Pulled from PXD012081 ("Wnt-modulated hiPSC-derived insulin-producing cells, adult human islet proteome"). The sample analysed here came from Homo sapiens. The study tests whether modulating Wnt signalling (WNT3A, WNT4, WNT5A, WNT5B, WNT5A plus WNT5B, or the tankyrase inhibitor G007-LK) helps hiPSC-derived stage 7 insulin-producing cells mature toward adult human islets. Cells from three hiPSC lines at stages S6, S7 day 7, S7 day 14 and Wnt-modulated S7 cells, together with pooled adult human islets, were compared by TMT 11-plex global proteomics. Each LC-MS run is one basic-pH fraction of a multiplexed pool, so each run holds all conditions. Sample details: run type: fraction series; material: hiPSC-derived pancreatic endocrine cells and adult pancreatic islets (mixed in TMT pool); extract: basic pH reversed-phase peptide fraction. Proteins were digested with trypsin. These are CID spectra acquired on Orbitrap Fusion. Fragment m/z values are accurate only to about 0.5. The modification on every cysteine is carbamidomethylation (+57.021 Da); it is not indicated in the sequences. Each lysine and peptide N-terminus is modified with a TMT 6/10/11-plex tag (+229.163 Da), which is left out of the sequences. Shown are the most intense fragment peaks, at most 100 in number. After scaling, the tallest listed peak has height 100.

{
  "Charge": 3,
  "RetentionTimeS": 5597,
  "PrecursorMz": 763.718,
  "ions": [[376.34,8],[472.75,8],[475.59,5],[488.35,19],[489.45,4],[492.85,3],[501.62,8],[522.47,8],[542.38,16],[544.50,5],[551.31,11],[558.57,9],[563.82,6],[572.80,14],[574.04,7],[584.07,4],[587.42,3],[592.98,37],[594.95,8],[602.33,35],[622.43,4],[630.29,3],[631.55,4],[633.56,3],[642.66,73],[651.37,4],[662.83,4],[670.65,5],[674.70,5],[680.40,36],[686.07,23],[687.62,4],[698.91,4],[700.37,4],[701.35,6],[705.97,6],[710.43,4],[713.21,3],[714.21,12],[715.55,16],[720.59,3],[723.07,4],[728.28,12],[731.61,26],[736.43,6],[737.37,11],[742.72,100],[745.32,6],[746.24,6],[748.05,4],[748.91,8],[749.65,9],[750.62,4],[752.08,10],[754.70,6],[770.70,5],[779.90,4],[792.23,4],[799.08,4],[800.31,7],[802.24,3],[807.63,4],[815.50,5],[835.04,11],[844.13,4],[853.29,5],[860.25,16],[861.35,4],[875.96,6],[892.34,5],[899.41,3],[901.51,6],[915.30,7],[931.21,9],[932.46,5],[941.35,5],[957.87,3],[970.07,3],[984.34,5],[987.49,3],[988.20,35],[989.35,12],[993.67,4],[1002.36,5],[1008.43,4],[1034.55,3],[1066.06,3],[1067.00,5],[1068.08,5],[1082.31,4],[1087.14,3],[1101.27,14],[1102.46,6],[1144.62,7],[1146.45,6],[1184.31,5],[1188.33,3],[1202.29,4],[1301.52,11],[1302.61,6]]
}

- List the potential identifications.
  ISVGDVDSVTVGAEENPESR (confidence 99%)

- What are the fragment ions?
  b10-H2O^2+ = 592.98; y9 = 988.20; y4 = 488.35; y7 = 860.25; b13^2+ = 715.55; b9 = 1101.27; y6-NH3 = 714.21; y9 iso1 = 989.35; b9^2+ = 551.31; b11 = 1301.52; y8 = 931.21; y11^2+ = 594.95; b6 = 800.31; b7 = 915.30; b5 = 701.35; b9 iso1 = 1102.46; b11 iso1 = 1302.61; b8 = 1002.36; y7 iso1 = 861.35; y4 iso1 = 489.45; y11 = 1188.33